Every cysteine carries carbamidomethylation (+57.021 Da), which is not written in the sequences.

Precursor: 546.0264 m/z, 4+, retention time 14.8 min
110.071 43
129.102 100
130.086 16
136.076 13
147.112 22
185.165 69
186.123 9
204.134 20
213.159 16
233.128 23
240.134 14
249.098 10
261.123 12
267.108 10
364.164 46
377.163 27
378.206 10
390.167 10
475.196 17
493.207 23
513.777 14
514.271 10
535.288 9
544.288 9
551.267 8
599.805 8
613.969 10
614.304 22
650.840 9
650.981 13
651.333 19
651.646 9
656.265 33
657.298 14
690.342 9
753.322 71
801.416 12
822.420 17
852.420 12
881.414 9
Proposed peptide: LVEHQRIHTGEKPYECGK (99%)
PTMs: only the fixed ones; Calculated monoisotopic mass: 2180.0797 Da; Intensity explained: 80%; Measured neutral mass: 2180.076 Da; Order taken from the database: L1-V2, Q5-E11
Marked peaks: y_1-H2O (129.102) | y_6 (753.322) | a_2 (185.165) | y_3 (364.164) | imm H (110.071) | y_5 (656.265) | y_6++ (377.163) | y_4 (493.207) | internal PY-CO (233.128) | y_15+++ 13C (614.304) | y_1 (147.112) | y_2 (204.134) | y_4-H2O (475.196) | y_1-NH3 (130.086) | b_2 (213.159) | b_4++ (240.134) | imm Y (136.076) | internal PY (261.123) | y_15+++ (613.969) | internal EH (267.108) | internal PYE (390.167) | internal EH-H2O (249.098) | b_11++ (650.840) | y_7 (881.414) | y_2-H2O (186.123) | internal EHQR (551.267)

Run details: Conditions of this sample: run type: standard. Tandem mass spectra were obtained by HCD. The peptides are synthetic standards.